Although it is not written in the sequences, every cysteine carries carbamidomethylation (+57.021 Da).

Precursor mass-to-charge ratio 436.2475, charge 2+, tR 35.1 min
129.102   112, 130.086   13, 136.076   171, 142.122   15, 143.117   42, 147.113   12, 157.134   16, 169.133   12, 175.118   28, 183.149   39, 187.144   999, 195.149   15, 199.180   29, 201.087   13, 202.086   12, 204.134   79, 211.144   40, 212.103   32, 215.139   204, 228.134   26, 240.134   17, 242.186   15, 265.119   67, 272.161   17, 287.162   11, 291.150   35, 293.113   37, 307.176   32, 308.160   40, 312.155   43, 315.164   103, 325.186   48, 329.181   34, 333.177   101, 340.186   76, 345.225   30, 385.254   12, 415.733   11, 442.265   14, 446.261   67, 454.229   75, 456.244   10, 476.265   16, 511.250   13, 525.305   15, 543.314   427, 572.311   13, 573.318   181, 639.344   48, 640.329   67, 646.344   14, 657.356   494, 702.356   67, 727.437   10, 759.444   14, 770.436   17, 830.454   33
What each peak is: y1-H2O+ (129.102); y1-NH3+ (130.086); y1+ (147.113); internal PL-CO (183.149); a2+ (187.144); y2+ (204.134); internal PL (211.144); internal NP (212.103); b2+ (215.139); internal LN (228.134); y5++ (272.161); b3-NH3+ (312.155); y3-H2O+ (315.164); internal LNP (325.186); b3+ (329.181); y3+ (333.177); internal PLE (340.186); y4+ (446.261); internal NPLE (454.229); y5-H2O+ (525.305); y5+ (543.314); y6-H2O+ (639.344); y6-NH3+ (640.329); y6+ (657.356); y7+ (770.436)
Sequence: TLNPLEGK (0.99)
Mods: none
Molecular formula: C38H66N10O13
Calculated monoisotopic mass: 870.4811 Da
Error: -0.7 ppm
Cleavages seen: 7 of 7
Species: Homo sapiens
Precursor neutral mass: 870.480 Da
Order taken from the database: none

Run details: Organism(s): Homo sapiens. Fragmentation was carried out by HCD.